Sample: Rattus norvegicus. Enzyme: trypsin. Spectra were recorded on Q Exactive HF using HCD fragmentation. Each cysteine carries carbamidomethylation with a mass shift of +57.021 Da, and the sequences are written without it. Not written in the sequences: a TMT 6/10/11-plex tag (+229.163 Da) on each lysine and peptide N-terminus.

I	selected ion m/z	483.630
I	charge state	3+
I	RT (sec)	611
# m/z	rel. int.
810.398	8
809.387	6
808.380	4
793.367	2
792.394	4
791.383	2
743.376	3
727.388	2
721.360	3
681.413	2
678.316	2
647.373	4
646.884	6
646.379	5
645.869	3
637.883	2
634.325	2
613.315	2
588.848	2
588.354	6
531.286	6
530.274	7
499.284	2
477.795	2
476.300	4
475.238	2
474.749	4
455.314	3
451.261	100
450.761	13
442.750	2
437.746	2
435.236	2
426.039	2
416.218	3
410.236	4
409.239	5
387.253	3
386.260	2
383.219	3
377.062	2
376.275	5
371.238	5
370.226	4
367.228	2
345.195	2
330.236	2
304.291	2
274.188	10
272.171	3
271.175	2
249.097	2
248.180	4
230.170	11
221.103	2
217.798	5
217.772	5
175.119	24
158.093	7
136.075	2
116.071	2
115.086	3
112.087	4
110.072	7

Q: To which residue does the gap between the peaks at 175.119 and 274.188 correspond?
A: Gap of 99.069 observed, consistent with residue mass 99.068 for valine (V).

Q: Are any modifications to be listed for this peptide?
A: None.

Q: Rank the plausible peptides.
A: HQPKPEVR - good

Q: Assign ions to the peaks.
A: y1 = 175.119, tag ion = 230.170, y2 = 274.188, y1-NH3 = 158.093, immonium H = 110.072, b6²⁺ = 588.354, immonium R-NH3 = 112.087, b1 = 367.228, b7²⁺ = 637.883, y6²⁺ = 477.795